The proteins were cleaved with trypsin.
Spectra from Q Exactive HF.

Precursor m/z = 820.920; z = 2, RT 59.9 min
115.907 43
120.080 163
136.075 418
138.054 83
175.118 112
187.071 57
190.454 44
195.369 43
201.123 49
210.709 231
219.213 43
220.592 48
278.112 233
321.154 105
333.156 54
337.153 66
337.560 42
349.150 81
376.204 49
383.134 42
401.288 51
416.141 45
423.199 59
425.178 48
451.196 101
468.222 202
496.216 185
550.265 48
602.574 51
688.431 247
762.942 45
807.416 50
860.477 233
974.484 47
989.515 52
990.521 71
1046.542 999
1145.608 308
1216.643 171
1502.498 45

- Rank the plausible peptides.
  1. GGYFAVGEGDSSILIR | 99%

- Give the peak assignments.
  175.118 [y1]; 401.288 [y3]; 688.431 [y6]; 860.477 [y8]; 989.515 [y9]; 1046.542 [y10]; 1145.608 [y11]; 1216.643 [y12]; 278.112 [b3]; 425.178 [b4]; 496.216 [b5]; 468.222 [a5]; 187.071 [int GE]; 201.123 [int SI]; 120.080 [imm F]; 136.075 [imm Y]

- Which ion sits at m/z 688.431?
  m/z 688.431 is y6: the last 6 residues (SSILIR), charge 1+.

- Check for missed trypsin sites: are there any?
  The peptide contains none.